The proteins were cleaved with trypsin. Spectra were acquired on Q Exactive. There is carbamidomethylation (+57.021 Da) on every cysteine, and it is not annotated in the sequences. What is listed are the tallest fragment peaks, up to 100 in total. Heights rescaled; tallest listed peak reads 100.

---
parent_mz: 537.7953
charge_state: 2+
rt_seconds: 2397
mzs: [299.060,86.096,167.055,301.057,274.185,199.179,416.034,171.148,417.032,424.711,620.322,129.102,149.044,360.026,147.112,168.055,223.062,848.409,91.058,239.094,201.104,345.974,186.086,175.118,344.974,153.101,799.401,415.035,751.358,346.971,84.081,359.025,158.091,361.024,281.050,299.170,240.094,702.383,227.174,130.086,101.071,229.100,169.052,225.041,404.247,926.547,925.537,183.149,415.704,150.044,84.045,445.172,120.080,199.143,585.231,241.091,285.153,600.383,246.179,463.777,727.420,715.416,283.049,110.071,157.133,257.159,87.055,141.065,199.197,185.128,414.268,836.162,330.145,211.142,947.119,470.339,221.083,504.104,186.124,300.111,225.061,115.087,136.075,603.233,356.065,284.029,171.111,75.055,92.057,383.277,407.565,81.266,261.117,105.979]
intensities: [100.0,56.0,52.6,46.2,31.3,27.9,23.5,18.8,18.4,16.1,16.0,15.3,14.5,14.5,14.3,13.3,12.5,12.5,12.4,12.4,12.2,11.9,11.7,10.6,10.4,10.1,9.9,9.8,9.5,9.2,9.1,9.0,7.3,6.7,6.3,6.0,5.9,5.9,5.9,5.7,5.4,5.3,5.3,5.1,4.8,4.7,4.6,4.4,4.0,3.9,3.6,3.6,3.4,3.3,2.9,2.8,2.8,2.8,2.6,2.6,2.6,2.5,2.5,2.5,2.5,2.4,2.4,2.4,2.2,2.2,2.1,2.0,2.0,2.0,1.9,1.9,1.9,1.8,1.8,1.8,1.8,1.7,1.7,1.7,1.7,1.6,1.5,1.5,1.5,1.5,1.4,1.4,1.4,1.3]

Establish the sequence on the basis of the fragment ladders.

From precursor m/z 537.7953 and charge 2+, the neutral mass comes to 1073.576 Da.

The y series is read from the C-terminus and starts from water plus a proton (19.018):
y1 147.112: +128.094 = K
y2 246.179: +99.067 = V
y4 404.247: +158.068 = a gap consistent with A + S, or G + T
y6 620.322: +216.075 = a gap consistent with D + T, or E + S
y7 751.358: +131.036 = M
y8 848.409: +97.051 = P
End of the y ladder to MH+: 226.17 = tentatively L/I + L/I

Sequence with mass gaps: {226.17}PM{216.075}{158.068}VK.

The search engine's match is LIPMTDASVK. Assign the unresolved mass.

The gap of 226.17 is LI, calculated 226.168.
The gap of 216.075 is TD, calculated 216.075.
The gap of 158.068 is AS, calculated 158.069.
Whole peptide: calculated 1073.579 Da, measured 1073.576.

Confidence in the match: very high
Peak labels: 86.096 -> imm. L/I | 199.179 -> a2 | 424.711 -> y8²⁺ | 620.322 -> y6 | 129.102 -> y1-H2O | 147.112 -> y1 | 848.409 -> y8 | 751.358 -> y7 | 84.081 -> imm. K-NH3 | 227.174 -> b2 | 130.086 -> y1-NH3 | 404.247 -> y4 | 415.704 -> y8-H2O²⁺ | 445.172 -> internal-PMTD | 246.179 -> y2 | 330.145 -> internal-PMT